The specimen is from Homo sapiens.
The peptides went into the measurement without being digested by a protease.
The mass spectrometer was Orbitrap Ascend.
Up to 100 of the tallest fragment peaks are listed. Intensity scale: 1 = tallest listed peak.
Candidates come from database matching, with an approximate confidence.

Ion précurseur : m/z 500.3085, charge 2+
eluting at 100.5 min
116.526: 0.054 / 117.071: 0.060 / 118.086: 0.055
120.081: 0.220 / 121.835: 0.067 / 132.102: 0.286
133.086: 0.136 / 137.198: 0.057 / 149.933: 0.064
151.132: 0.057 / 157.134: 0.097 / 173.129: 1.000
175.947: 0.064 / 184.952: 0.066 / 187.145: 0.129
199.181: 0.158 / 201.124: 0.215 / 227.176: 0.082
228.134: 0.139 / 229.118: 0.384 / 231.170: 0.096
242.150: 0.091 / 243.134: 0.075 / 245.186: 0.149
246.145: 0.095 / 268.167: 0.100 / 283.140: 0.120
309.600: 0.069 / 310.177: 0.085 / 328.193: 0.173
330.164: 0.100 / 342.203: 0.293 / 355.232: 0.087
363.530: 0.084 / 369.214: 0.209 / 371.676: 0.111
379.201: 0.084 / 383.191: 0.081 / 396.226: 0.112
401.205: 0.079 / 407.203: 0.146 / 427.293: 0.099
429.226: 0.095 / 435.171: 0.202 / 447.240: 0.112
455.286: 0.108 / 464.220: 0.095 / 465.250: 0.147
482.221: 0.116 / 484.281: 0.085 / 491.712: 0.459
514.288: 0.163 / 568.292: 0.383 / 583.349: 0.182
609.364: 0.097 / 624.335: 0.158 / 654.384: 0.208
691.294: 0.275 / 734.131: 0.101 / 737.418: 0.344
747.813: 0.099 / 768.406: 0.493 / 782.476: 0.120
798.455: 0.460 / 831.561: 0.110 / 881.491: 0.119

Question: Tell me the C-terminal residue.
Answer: Leucine or isoleucine, symbol L/I.

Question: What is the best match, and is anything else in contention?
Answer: VEIIQATII (confidence 99%)

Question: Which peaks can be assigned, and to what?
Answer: 132.102 [y1]; 245.186 [y2]; 229.118 [b2]; 342.203 [b3]; 455.286 [b4]; 583.349 [b5]; 654.384 [b6]; 227.176 [y2-H2O]; 737.418 [b7-H2O]; 201.124 [a2]; 427.293 [a4]; 355.232 [internal IIQ]

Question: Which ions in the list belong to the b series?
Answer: b2, b3, b4, b5 and b6.

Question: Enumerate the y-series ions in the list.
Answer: y1 and y2.

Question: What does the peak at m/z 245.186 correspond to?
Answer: The peak at m/z 245.186 belongs to y2, i.e. the last 2 residues (II), charge 1+.

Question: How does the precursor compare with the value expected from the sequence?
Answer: Computed m/z 500.3079, giving +1.2 ppm error.